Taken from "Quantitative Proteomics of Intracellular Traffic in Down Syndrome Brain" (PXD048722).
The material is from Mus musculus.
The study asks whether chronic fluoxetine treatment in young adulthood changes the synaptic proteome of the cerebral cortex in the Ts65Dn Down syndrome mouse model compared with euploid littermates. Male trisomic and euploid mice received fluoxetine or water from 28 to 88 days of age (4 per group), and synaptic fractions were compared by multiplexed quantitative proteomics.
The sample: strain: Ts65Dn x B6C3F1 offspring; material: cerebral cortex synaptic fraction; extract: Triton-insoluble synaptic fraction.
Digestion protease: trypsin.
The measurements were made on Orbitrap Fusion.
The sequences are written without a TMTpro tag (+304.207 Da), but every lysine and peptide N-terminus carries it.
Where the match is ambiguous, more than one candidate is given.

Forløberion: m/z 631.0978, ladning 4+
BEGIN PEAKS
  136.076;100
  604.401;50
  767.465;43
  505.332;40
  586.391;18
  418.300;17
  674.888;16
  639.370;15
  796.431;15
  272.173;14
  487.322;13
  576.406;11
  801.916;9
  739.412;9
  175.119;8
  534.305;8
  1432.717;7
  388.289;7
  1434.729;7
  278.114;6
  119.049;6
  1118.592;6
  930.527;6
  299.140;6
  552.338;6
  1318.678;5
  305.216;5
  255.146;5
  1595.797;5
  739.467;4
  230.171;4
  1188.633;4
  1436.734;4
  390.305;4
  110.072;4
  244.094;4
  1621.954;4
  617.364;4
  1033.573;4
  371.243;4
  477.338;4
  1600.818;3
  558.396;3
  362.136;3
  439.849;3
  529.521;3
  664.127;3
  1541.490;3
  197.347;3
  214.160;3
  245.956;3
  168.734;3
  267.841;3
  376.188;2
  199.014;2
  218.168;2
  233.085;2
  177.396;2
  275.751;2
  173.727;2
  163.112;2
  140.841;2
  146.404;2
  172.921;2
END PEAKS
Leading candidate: ISVYYNEASSHKYVPR
Reliability: 0.99
Could also be: none in contention
Modifications: only the fixed ones | Precursor error: -0.0 ppm | Source protein: Tubulin beta-3 chain (Tubb3, Q9ERD7) | Location: 47-62 | Order not shown by the fragments: H11-K12
Fragment assignments:
y1+	175.119
y2+	272.173
y3+	371.243
y4+	534.305
y6++	552.338
y8++	639.370
y9++	674.888
y10++	739.412
y11++	796.431
b1+	418.300
b2+	505.332
b3+	604.401
b4+	767.465
b5+	930.527
y2-NH3+	255.146
b2-H2O+	487.322
b3-H2O+	586.391
a1+	390.305
a2+	477.338
a3+	576.406
a4+	739.467
internal NE	244.094
internal YN	278.114
imm H	110.072
imm Y	136.076
cleaved tag	305.216